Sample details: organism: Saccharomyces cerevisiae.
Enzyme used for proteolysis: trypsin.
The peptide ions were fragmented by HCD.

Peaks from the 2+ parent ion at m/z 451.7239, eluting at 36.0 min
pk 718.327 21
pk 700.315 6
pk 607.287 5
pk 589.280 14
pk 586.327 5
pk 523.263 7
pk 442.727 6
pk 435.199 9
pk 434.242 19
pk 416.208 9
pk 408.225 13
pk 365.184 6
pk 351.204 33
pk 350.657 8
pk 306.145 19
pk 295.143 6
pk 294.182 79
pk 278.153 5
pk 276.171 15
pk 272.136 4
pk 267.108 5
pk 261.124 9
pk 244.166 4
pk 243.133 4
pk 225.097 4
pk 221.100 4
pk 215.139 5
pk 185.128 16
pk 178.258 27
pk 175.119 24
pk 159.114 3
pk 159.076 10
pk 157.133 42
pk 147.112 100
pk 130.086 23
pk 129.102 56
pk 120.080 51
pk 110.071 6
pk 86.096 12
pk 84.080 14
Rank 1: ALEHSSMK
Confidence: 0.99
Calculated mass: 901.4328 Da; Cleavages seen: 6 of 7; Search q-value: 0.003
Assigned peaks: {"y1": 147.112, "y2": 278.153, "y3": 365.184, "y5": 589.280, "y5++": 295.143, "y6": 718.327, "y7++": 416.208, "b2": 185.128, "y1-H2O": 129.102, "y1-NH3": 130.086, "y2-NH3": 261.124, "y4-NH3": 435.199, "y6-H2O": 700.315, "y6-H2O++": 350.657, "b6-H2O": 607.287, "a2": 157.133, "p-H2O++": 442.727, "internal LE-CO": 215.139, "internal HS": 225.097, "internal LE": 243.133, "internal EH": 267.108, "imm(K-NH3)": 84.080, "imm(L/I)": 86.096, "imm(H)": 110.071}